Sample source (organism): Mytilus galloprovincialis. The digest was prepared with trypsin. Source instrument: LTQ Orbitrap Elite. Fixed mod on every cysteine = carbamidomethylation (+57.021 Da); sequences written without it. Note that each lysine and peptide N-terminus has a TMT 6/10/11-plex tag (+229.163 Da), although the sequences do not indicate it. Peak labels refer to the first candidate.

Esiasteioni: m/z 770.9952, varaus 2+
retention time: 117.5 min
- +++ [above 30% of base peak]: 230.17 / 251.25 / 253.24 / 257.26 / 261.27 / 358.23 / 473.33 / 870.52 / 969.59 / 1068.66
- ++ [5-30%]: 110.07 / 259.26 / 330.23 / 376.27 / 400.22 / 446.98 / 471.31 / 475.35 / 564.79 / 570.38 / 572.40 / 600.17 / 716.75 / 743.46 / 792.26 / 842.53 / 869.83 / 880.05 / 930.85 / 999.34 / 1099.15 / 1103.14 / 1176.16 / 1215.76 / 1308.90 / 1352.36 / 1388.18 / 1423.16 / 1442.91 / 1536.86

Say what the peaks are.
376.27: y_1
473.33: y_2
572.40: y_3
358.23: b_1
471.31: b_2
570.38: b_3
870.52: b_6
969.59: b_7
1068.66: b_8
330.23: a_1
842.53: a_6
400.22: int VSNV
230.17: intact tag

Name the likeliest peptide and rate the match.
QIVSNVVVPK
Est. probability: 0.99

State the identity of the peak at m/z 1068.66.
The ion b_8 gives the peak at m/z 1068.66; it corresponds to the first 8 residues (QIVSNVVV), charge 1+.

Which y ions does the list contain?
y1, y2 and y3.

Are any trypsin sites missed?
Count: 0.

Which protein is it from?
TIR domain-containing protein (MGAL_10B061984, A0A8B6D7I4), residues 26 to 35.